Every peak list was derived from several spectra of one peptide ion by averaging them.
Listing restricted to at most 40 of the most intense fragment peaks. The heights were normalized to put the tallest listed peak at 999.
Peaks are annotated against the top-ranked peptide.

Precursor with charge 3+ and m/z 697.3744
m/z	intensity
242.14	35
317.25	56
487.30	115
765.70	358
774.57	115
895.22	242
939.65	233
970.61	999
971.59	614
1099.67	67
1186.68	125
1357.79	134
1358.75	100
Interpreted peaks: 487.30 [y_5], 765.70 [y_16(2+)], 774.57 [y_8], 895.22 [y_19(2+)], 970.61 [y_10], 971.59 [y_10+i], 1357.79 [y_14], 1358.75 [y_14+i]
Candidate: LTSSTATAATSKPVTSVASGPR
Chance of being right: 90%
Modifications: none
Formula: C87H152N26O33
Intensity explained: 84%
Order not shown by the fragments: L1-S3, S4-A6, T7-A8, A9-K12, P13-V14, T15-V17, A18-R22

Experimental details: Source organism: Escherichia coli. Fragmentation technique: HCD. Fragments were measured at unit resolution, so match them within 0.5 m/z.